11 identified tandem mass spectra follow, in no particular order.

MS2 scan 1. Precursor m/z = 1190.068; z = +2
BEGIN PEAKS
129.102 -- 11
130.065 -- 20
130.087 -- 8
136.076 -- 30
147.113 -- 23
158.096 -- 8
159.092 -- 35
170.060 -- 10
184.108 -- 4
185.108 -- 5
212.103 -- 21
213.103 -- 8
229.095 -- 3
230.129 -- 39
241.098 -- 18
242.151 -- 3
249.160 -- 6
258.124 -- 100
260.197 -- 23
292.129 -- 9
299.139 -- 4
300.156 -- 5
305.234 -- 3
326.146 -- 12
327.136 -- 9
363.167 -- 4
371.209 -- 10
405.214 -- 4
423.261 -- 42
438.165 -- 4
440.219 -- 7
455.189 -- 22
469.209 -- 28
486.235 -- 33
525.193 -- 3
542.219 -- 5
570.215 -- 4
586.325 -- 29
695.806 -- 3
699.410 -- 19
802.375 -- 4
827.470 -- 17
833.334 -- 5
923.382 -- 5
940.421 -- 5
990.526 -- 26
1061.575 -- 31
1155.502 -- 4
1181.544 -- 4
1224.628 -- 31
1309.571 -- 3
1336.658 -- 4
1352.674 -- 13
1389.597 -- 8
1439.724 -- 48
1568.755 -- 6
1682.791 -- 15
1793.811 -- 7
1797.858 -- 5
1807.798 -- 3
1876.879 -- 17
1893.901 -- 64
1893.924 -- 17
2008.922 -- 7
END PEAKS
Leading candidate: WALDPNNESQYAYQLYYIK (prob. 0.99)
Fragment assignments: 129.102: y_1-H2O; 130.087: y_1-NH3; 136.076: immonium Y; 147.113: y_1; 159.092: immonium W; 184.108: int. PN-CO; 212.103: int. PN; 229.095: int. NN; 230.129: a_2; 242.151: int. QL; 258.124: b_2; 260.197: y_2; 292.129: int. QY; 299.139: int. YY-CO; 300.156: int. ALD; 326.146: int. PNN; 327.136: int. YY; 363.167: int. QYA; 371.209: b_3; 405.214: int. YQL; 423.261: y_3; 440.219: int. LYY; 455.189: int. PNNE; 486.235: b_4; 542.219: int. PNNES; 586.325: y_4; 699.410: y_5; 827.470: y_6; 923.382: b_8-NH3; 940.421: b_8; 990.526: y_7; 1061.575: y_8; 1155.502: b_10; 1181.544: precursor-NH3++; 1224.628: y_9; 1352.674: y_10; 1389.597: b_12; 1439.724: y_11; 1568.755: y_12; 1682.791: y_13; 1793.811: b_15; 1876.879: y_15-NH3; 1893.901: y_15; 2008.922: y_16

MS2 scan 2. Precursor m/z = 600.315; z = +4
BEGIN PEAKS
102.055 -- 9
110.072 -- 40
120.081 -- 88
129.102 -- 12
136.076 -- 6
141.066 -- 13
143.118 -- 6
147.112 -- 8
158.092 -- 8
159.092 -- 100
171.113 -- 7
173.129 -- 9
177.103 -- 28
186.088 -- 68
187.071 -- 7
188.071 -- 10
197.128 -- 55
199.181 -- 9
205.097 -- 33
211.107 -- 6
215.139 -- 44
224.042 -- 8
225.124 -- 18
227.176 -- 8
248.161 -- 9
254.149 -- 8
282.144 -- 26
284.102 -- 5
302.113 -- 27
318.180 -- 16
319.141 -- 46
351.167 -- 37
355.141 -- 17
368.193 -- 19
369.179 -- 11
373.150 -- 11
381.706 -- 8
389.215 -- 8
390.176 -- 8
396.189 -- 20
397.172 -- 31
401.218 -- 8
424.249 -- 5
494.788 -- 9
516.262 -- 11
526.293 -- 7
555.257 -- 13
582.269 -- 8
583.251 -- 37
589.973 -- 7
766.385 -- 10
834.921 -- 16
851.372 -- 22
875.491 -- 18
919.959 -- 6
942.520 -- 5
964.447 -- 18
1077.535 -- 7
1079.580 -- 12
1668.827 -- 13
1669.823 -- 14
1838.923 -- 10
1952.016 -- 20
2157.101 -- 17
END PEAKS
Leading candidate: ELGFLAVHGFLHLLGYDHMTK (prob. 0.99)
Fragment assignments: 102.055: a_1; 110.072: immonium H; 120.081: immonium F; 129.102: y_1-H2O; 136.076: immonium Y; 147.112: y_1; 215.139: a_2; 225.124: b_2-H2O; 248.161: y_2; 282.144: b_3-H2O; 318.180: int. LGF; 389.215: int. GFLA; 516.262: y_4; 589.973: y_15+++; 766.385: y_13++; 834.921: y_14++; 851.372: y_7; 875.491: b_16-H2O++; 919.959: y_16++; 964.447: y_8; 1077.535: y_9; 1668.827: y_14; 1669.823: y_14 13C; 1838.923: y_16; 1952.016: y_17

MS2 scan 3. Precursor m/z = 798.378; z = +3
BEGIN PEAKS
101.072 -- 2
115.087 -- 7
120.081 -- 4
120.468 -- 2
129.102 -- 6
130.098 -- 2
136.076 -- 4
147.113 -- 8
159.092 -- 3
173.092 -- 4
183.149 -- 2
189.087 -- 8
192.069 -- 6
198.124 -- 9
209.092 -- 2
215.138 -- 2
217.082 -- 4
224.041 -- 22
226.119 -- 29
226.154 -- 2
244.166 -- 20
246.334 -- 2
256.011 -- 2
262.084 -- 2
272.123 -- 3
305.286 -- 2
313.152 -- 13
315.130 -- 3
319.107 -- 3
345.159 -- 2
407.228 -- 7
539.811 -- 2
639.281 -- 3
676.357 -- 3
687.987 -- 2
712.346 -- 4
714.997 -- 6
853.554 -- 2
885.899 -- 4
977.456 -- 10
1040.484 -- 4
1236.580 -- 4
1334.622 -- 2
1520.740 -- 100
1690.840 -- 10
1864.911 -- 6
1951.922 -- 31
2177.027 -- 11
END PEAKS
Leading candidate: DTPQSC[+71.0371]GLPPIEEYRNDYPK (prob. 0.90)
Fragment assignments: 101.072: immonium Q; 129.102: y_1-H2O; 136.076: immonium Y; 147.113: y_1; 189.087: a_2; 198.124: int. PQ-CO; 217.082: b_2; 226.119: int. PQ; 226.154: y_2-H2O; 244.166: y_2; 262.084: int. SC[+71.0371]; 313.152: int. PQS; 319.107: int. SC[+71.0371]G; 345.159: int. C[+71.0371]GL; 407.228: y_3; 712.346: y_11++; 1040.484: y_17++; 1520.740: y_12; 1690.840: y_14; 1951.922: y_16; 2177.027: y_18

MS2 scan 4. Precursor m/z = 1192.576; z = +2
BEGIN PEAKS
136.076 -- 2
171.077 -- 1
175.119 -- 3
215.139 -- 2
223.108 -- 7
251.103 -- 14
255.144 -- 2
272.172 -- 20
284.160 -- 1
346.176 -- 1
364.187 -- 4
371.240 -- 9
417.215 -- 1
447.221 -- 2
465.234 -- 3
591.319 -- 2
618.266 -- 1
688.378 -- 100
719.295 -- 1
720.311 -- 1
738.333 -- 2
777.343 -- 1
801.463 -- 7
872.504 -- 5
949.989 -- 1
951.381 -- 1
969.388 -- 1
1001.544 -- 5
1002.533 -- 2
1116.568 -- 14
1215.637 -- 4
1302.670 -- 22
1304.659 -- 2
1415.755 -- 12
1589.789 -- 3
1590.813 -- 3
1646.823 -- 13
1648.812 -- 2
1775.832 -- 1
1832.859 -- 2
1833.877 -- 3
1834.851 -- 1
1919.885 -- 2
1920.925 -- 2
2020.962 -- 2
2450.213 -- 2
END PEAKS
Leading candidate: SYLTSGEGC[+71.0371]LSVDEAIPGYVPR (prob. 0.90)
Fragment assignments: 136.076: immonium Y; 175.119: y_1; 215.139: int. LT; 223.108: a_2; 251.103: b_2; 255.144: y_2-NH3; 272.172: y_2; 346.176: b_3-H2O; 364.187: b_3; 371.240: y_3; 417.215: int. PGYV; 447.221: b_4-H2O; 465.234: b_4; 591.319: y_5; 688.378: y_6; 738.333: b_7; 777.343: b_8-H2O; 801.463: y_7; 872.504: y_8; 951.381: b_9-H2O; 1001.544: y_9; 1116.568: y_10; 1215.637: y_11; 1302.670: y_12; 1415.755: y_13; 1589.789: y_14; 1646.823: y_15; 2020.962: y_19

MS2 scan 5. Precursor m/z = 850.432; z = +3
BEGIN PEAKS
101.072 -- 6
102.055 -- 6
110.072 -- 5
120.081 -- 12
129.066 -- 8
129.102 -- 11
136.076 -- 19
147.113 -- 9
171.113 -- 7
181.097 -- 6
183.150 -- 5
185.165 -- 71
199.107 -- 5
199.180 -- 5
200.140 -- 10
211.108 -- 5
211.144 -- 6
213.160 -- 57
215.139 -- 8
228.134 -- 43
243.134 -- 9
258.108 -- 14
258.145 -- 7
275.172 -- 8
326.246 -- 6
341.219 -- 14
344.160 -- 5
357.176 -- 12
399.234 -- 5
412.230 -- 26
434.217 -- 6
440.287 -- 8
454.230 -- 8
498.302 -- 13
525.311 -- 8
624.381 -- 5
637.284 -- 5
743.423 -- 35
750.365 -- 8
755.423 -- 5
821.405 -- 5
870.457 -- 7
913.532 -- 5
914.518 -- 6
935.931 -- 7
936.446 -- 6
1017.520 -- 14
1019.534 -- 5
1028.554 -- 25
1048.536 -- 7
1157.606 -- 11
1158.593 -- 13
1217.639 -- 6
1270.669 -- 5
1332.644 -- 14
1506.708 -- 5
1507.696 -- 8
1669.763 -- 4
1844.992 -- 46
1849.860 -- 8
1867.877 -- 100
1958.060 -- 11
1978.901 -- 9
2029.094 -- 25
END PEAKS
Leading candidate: VIINLEPTYC[+71.0371]DSLFDMVIHQK (prob. 0.90)
Fragment assignments: 101.072: immonium Q; 102.055: immonium E; 110.072: immonium H; 120.081: immonium F; 129.102: y_1-H2O; 136.076: immonium Y; 147.113: y_1; 171.113: int. PT-CO; 181.097: int. PT-H2O; 185.165: a_2; 199.107: int. PT; 200.140: int. IN-CO; 213.160: b_2; 215.139: int. LE-CO; 228.134: int. IN; 243.134: int. LE; 258.145: y_2-NH3; 275.172: y_2; 326.246: b_3; 341.219: int. IIN; 357.176: int. NLE; 412.230: y_3; 440.287: b_4; 454.230: int. NLEP; 525.311: y_4; 624.381: y_5; 755.423: y_6; 870.457: y_7; 1017.520: y_8; 1217.639: b_10; 1332.644: b_11; 1506.708: y_12; 1669.763: y_13; 1849.860: y_15-H2O; 1867.877: y_15; 1978.901: y_16-H2O

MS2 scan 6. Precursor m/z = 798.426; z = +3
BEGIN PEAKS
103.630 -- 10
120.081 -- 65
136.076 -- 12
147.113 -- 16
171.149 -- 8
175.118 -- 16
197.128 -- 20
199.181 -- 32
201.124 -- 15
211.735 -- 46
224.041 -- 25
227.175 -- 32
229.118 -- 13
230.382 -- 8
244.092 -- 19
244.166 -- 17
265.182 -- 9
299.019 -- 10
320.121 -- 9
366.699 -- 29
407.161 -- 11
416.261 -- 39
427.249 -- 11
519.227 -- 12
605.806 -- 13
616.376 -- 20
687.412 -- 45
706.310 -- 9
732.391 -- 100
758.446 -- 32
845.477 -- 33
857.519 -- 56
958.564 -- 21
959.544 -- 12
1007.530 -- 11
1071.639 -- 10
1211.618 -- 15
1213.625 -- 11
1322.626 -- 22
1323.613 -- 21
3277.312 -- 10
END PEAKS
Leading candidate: FGVEALYQDALDILLPVEYPK (prob. 0.90)
Fragment assignments: 120.081: immonium F; 136.076: immonium Y; 147.113: y_1; 244.166: y_2; 366.699: y_6++; 732.391: y_6; 845.477: y_7; 958.564: y_8; 1071.639: y_9; 1322.626: b_12

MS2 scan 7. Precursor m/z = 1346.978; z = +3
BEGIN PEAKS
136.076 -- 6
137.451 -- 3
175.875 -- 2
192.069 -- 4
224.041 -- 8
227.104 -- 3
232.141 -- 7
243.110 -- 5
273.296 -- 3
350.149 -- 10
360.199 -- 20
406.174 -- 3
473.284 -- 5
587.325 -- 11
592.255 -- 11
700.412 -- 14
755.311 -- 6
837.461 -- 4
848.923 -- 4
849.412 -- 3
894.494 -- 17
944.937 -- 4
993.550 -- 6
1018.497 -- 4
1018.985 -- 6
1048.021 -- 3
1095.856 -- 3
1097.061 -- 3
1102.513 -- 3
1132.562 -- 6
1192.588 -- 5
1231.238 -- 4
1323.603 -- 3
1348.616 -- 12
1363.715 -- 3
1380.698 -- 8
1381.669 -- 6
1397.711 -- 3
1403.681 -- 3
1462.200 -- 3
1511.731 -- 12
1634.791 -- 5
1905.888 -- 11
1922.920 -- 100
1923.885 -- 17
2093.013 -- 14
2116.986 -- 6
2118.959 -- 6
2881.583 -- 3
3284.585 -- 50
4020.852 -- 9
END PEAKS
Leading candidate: YWNQYPHQTLTASGEAVGLPEGQMGNSEVGHLNIGAGR (prob. 0.90)
Fragment assignments: 136.076: immonium Y; 227.104: int. PE; 232.141: y_2; 243.110: int. NQ; 350.149: b_2; 360.199: y_4; 406.174: int. NQY; 473.284: y_5; 587.325: y_6; 592.255: b_4; 700.412: y_7; 755.311: b_5; 837.461: y_8; 848.923: y_17++; 894.494: y_9; 993.550: y_10; 1018.497: y_20++; 1192.588: y_12-NH3; 1380.698: y_14; 1511.731: y_15; 1905.888: y_19-NH3; 1922.920: y_19; 1923.885: b_37-H2O++; 2093.013: y_21; 2116.986: b_19; 3284.585: y_33

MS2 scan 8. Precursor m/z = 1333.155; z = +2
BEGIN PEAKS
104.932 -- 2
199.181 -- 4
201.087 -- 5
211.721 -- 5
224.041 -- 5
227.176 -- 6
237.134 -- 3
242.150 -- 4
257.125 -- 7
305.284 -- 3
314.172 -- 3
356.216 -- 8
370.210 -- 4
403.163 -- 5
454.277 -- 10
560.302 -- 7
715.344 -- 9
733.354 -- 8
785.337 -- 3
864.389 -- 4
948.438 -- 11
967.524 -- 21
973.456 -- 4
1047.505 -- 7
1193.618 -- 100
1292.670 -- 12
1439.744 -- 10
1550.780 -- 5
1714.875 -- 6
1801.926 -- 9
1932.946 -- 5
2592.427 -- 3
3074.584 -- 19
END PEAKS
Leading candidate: EALQQYMSFQFVPEPSTLDAHVK (prob. 0.90)
Fragment assignments: 201.087: b_2; 237.134: int. HV; 242.150: int. LQ; 257.125: int. QQ; 314.172: b_3; 370.210: int. LQQ; 454.277: y_4; 715.344: b_6-H2O; 733.354: b_6; 864.389: b_7; 967.524: y_9; 1193.618: y_11; 1292.670: y_12; 1439.744: y_13; 1550.780: y_14-NH3; 1714.875: y_15; 1801.926: y_16; 1932.946: y_17

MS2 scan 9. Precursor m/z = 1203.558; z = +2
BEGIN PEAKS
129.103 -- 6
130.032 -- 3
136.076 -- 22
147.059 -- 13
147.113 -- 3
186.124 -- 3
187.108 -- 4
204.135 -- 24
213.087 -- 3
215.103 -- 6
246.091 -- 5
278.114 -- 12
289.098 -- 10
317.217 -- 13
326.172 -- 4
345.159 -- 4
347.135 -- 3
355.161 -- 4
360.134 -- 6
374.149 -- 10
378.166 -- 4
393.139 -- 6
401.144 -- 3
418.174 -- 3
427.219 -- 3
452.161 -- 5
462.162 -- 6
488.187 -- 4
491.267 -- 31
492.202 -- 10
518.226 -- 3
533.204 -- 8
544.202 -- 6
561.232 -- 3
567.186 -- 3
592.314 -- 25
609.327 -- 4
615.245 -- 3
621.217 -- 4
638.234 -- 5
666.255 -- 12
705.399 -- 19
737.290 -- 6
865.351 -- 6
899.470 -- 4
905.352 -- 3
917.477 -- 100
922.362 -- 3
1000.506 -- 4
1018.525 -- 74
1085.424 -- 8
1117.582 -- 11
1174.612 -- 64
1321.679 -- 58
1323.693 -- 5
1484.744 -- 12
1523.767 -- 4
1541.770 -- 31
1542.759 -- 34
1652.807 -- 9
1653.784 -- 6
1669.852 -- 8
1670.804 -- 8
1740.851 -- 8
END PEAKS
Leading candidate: VDYNC[+71.0371]AQGYFGVTPDLTC[+71.0371]LGK (prob. 0.90)
Fragment assignments: 129.103: y_1-H2O; 136.076: immonium Y; 147.113: y_1; 186.124: y_2-H2O; 187.108: a_2; 204.135: y_2; 213.087: int. PD; 215.103: b_2; 246.091: int. C[+71.0371]A; 278.114: int. YN; 289.098: int. NC[+71.0371]; 317.217: y_3; 326.172: int. PDL; 345.159: int. C[+71.0371]LG; 360.134: int. NC[+71.0371]A; 374.149: int. C[+71.0371]AQ; 378.166: b_3; 393.139: int. DYN; 427.219: int. TPDL; 452.161: int. YNC[+71.0371]; 491.267: y_4; 492.202: b_4; 567.186: int. DYNC[+71.0371]; 592.314: y_5; 666.255: b_5; 705.399: y_6; 737.290: b_6; 865.351: b_7; 899.470: y_8-H2O; 905.352: b_8-NH3; 917.477: y_8; 922.362: b_8; 1000.506: y_9-H2O; 1018.525: y_9; 1085.424: b_9; 1117.582: y_10; 1174.612: y_11; 1321.679: y_12; 1484.744: y_13; 1523.767: y_14-H2O; 1541.770: y_14; 1652.807: y_15-NH3; 1740.851: y_16

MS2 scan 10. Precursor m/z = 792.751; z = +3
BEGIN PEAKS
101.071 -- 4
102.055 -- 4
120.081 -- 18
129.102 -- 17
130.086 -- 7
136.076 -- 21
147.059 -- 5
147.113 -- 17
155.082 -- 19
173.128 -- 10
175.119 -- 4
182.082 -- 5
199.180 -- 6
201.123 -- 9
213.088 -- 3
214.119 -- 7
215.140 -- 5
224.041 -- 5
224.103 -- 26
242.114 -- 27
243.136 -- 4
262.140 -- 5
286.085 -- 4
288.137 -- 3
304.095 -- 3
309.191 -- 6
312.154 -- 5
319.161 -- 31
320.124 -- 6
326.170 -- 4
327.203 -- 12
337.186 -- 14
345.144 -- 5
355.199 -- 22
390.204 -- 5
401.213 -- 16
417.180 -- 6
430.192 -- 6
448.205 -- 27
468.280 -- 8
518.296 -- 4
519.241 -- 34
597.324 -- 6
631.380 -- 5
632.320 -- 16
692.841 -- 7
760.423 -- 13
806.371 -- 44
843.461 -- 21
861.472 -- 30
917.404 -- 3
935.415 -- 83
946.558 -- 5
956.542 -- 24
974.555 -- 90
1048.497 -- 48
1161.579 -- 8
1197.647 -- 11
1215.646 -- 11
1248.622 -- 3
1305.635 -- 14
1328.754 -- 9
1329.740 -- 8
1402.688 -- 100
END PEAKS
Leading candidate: KLFELETIPGSLIEC[+71.0371]IAEGDK (prob. 0.90)
Fragment assignments: 102.055: immonium E; 120.081: immonium F; 129.102: y_1-H2O; 130.086: y_1-NH3; 147.113: y_1; 155.082: int. PG; 173.128: int. SL-CO; 201.123: int. SL; 215.140: int. TI; 224.103: int. PGS-H2O; 242.114: int. PGS; 243.136: int. EL; 262.140: y_2; 286.085: int. EC[+71.0371]-H2O; 288.137: int. C[+71.0371]I; 304.095: int. EC[+71.0371]; 319.161: y_3; 355.199: int. IPGS; 390.204: int. LFE; 417.180: int. IEC[+71.0371]; 430.192: y_4-H2O; 448.205: y_4; 468.280: int. PGSLI; 518.296: b_4; 519.241: y_5; 597.324: int. PGSLIE; 631.380: b_5; 632.320: y_6; 692.841: y_13-H2O++; 760.423: b_6; 806.371: y_7; 843.461: b_7-H2O; 861.472: b_7; 917.404: y_8-H2O; 935.415: y_8; 946.558: a_8; 956.542: b_8-H2O; 974.555: b_8; 1048.497: y_9; 1161.579: y_10; 1197.647: b_11-H2O; 1248.622: y_11; 1305.635: y_12; 1328.754: b_12; 1402.688: y_13

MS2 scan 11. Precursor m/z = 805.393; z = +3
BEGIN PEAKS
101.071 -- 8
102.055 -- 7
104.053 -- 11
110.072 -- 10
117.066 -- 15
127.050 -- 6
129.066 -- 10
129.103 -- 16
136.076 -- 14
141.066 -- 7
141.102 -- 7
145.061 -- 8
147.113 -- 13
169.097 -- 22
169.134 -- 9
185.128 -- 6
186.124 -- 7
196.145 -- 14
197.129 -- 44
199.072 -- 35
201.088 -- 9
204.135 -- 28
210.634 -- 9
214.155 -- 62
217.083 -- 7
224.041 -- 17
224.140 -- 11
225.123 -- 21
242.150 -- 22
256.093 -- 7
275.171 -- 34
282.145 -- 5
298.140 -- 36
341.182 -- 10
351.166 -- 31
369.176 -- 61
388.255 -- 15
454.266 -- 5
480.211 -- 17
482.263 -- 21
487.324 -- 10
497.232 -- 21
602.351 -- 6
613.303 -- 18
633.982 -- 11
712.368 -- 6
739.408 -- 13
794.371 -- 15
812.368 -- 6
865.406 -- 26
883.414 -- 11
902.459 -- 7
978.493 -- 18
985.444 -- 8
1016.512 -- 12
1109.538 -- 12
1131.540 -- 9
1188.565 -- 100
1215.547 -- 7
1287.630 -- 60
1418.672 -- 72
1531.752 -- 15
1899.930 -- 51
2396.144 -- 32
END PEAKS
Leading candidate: QLGSEPAEAIMVGDNYHDVLAGK (prob. 0.99)
Fragment assignments: 101.071: a_1; 102.055: immonium E; 104.053: immonium M; 110.072: immonium H; 117.066: int. GS-CO; 127.050: int. GS-H2O; 129.066: int. AG; 129.103: y_1-H2O; 136.076: immonium Y; 141.102: int. PA-CO; 145.061: int. GS; 147.113: y_1; 169.097: int. PA; 185.128: int. AI; 186.124: y_2-H2O; 199.072: int. SE-H2O; 201.088: int. AE; 204.135: y_2; 214.155: a_2; 217.083: int. SE; 224.140: b_2-H2O; 225.123: b_2-NH3; 242.150: b_2; 275.171: y_3; 282.145: b_3-NH3; 298.140: int. EPA; 369.176: b_4-NH3; 388.255: y_4; 482.263: int. PAEAI; 487.324: y_5; 497.232: b_5-H2O; 602.351: y_6; 613.303: int. PAEAIM; 739.408: y_7; 794.371: b_8-H2O; 865.406: b_9-H2O; 883.414: b_9; 978.493: b_10-H2O; 1016.512: y_9; 1109.538: b_11-H2O; 1131.540: y_10; 1188.565: y_11; 1287.630: y_12; 1418.672: y_13; 1531.752: y_14; 1899.930: y_18

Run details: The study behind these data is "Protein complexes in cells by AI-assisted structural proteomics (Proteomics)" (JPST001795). Derived from Bacillus subtilis subsp. subtilis str. 168. In-cell crosslinking mass spectrometry (DSSO crosslinker) and co-fractionation mass spectrometry were combined to identify protein–protein interactions in Bacillus subtilis 168. The interactions were then modelled with AlphaFold-Multimer. A whole-cell label-free proteome of untreated cells was used to estimate protein abundance. Proteins were digested with trypsin. Mass spectrometer: Q Exactive.